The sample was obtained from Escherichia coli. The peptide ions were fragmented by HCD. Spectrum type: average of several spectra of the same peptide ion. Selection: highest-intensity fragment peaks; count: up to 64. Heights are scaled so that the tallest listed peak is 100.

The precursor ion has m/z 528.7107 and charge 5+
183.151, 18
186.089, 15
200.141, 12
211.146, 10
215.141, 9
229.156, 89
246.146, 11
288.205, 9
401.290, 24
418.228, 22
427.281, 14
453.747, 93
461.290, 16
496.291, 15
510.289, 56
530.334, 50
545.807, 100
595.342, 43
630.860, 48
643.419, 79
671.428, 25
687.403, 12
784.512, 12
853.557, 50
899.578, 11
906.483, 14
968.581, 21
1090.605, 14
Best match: DRAHILEALAVALANIDPIIELIR, firm
Formula: C119H203N33O34
Explained intensity: 78%
Protein: DNA gyrase subunit A (gyrA, P0AES4)
Location: 375-398
Stretches of unproven order: D1-E7, A14-I16, P18-I19, I23-R24
Peak assignments: {"b10^2": 545.807, "b8^2": 453.747, "y5": 643.419, "b9^2": 510.289, "y7": 853.557, "y4": 530.334, "b12^2": 630.860, "b11^2": 595.342, "y3": 401.290, "b7^2": 418.228, "y8": 968.581, "internal PI-28": 183.151, "internal AN": 186.089, "b8": 906.483, "b10": 1090.605, "y7^2": 427.281, "b13^2": 687.403, "internal PI": 211.146, "y2": 288.205}